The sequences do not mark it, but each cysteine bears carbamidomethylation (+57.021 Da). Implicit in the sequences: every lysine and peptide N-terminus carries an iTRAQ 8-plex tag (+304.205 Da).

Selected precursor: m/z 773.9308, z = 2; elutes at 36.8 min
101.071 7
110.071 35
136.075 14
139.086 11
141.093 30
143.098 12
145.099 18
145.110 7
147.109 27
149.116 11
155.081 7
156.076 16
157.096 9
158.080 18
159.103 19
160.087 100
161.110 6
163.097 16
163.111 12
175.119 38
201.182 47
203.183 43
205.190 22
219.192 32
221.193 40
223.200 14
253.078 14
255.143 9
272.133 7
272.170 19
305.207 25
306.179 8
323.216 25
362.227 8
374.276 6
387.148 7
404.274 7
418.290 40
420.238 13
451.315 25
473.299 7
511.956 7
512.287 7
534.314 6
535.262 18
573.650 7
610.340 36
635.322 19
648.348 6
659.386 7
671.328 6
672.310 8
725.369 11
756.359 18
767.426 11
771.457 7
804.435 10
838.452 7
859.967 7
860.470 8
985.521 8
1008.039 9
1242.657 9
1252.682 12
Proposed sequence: unidentified

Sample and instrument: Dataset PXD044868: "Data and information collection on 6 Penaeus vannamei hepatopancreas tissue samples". In terms of species, the sample is from Penaeus vannamei. Recorded for this sample: material: hepatopancreas; treatment: white spot syndrome virus infection; time: 12 h post infection. Digest: trypsin. MS used: Q Exactive HF.